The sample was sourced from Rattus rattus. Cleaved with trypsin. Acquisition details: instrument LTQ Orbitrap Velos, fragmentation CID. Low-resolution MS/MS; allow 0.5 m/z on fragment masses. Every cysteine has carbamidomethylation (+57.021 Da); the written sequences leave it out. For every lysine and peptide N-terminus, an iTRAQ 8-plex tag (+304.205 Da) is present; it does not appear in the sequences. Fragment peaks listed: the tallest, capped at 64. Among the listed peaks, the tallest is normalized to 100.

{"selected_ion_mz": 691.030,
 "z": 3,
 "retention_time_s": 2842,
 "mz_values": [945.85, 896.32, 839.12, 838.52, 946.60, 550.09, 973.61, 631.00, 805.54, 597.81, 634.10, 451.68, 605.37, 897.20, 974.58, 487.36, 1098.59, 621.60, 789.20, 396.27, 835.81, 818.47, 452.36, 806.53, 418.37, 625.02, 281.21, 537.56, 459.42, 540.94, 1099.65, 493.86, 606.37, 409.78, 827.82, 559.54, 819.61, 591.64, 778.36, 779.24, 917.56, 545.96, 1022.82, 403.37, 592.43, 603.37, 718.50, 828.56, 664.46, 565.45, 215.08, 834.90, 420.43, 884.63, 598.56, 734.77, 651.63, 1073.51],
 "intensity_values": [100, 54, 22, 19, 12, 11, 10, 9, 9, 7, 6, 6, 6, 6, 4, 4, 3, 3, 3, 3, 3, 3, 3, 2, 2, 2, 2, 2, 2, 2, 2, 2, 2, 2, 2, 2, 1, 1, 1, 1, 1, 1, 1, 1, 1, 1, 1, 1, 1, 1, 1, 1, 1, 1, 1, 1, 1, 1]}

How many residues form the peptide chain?
Number of residues: 16.

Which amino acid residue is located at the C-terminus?
Tyrosine, i.e. Y.

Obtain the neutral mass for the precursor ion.
Result 2070.068 Da; calc: (m/z − 1.00728) × 3.

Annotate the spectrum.
mz,ion
281.21,y2+ +VY
396.27,y3+ +D
1098.59,y9+
550.09,y9++
634.10,y11++ +PA
418.37,b1+ +L
805.54,b5+
973.61,b7+ +PA
487.36,b7++
789.20,b12++
838.52,b13++ +V
896.32,b14++ +D
945.85,b15++ +V
605.37,y5-H2O+
625.02,y11-H2O++
818.47,y15-H2O++
606.37,y5-H2O+ isotope
806.53,b5+ isotope
974.58,b7+ isotope
1099.65,y9+ isotope

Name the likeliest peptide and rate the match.
LGQSDPAPLQHQVDVY
ID confidence: 0.99
Lower-ranked matches: none

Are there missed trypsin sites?
No.

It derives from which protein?
Transketolase (Tkt, P50137, Rattus norvegicus), residues 187 to 202.

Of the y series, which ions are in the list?
y2, y3, y9 and y11.